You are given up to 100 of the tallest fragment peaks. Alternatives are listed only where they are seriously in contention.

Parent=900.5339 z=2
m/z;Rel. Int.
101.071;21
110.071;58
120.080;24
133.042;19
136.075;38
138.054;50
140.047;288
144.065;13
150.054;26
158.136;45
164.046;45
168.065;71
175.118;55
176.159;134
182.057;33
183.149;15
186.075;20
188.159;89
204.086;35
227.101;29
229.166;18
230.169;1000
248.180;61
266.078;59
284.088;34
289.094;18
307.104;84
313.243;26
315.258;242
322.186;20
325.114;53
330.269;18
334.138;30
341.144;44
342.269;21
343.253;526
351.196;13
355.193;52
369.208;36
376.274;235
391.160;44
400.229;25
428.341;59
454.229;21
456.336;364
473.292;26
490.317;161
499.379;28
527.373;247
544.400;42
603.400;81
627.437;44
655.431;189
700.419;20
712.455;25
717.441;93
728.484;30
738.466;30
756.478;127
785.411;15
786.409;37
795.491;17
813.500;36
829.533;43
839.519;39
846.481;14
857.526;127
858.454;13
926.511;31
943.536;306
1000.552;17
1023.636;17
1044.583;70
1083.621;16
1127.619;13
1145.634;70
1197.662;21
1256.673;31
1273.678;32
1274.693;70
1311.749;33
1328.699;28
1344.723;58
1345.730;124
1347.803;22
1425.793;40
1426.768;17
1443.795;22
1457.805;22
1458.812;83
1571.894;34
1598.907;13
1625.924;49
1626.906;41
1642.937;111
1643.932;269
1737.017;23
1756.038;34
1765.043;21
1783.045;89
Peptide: [TMT6plex]-LLAQTTPENLNK[TMT6plex]
Match probability: 99%
Mass error: -1.4 ppm; Bonds covered: 11 of 11; Observed mass: 1799.053 Da; Residues whose order the peaks leave open: none
Fragment ions:
| m/z | ion |
|---|---|
| 376.274 | y1 |
| 490.317 | y2 |
| 603.400 | y3 |
| 717.441 | y4 |
| 846.481 | y5 |
| 943.536 | y6 |
| 1044.583 | y7 |
| 1145.634 | y8 |
| 1273.678 | y9 |
| 1344.723 | y10 |
| 1457.805 | y11 |
| 343.253 | b1 |
| 456.336 | b2 |
| 527.373 | b3 |
| 655.431 | b4 |
| 756.478 | b5 |
| 857.526 | b6 |
| 1083.621 | b8 |
| 1197.662 | b9 |
| 473.292 | y2-17 |
| 700.419 | y4-17 |
| 926.511 | y6-17 |
| 1127.619 | y8-18 |
| 1256.673 | y9-17 |
| 738.466 | b5-18 |
| 839.519 | b6-18 |
| 315.258 | a1 |
| 428.341 | a2 |
| 499.379 | a3 |
| 627.437 | a4 |
| 728.484 | a5 |
| 829.533 | a6 |
| 227.101 | internal PE |
| 341.144 | internal PEN |
| 454.229 | internal PENL |
| 101.071 | Imm-Q |
| 230.169 | intact tag |

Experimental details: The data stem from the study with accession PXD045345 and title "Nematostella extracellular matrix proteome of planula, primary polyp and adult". Sample species: Nematostella vectensis. Sample details: material: decellularized mesoglea (extracellular matrix). enzyme=trypsin. Spectrometer: Q Exactive.